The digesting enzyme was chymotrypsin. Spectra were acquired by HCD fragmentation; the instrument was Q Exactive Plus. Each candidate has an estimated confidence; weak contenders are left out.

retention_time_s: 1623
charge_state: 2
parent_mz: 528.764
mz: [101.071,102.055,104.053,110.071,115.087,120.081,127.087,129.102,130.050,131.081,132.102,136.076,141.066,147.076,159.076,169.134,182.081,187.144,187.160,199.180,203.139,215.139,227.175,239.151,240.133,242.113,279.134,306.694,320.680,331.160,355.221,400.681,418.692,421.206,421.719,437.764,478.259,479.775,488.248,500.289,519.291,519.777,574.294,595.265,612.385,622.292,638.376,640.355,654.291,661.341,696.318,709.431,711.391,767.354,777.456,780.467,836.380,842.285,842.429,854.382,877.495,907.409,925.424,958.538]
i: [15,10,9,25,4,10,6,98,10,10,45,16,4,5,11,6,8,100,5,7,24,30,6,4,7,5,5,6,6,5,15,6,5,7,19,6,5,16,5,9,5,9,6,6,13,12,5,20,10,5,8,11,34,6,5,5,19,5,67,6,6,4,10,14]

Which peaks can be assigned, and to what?
m/z 102.055: E immonium
m/z 132.102: y_1
m/z 136.076: Y immonium
m/z 203.139: y_2
m/z 418.692: b_8-H2O²⁺
m/z 421.206: b_3
m/z 595.265: b_5
m/z 696.318: b_6
m/z 767.354: b_7
m/z 836.380: b_8-H2O
m/z 854.382: b_8
m/z 907.409: b_9-H2O
m/z 925.424: b_9

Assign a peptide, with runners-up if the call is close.
KYESSTASAL 99%

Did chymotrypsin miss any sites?
The sequence shows 1: after Y2.

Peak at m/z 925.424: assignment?
The peak at m/z 925.424 comes from b_9, that is, the first 9 residues (KYESSTASA), charge 1+.

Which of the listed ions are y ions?
y1 and y2.

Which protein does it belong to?
Small ribosomal subunit protein uS15 (RPS13, P62277), residues 140 to 149.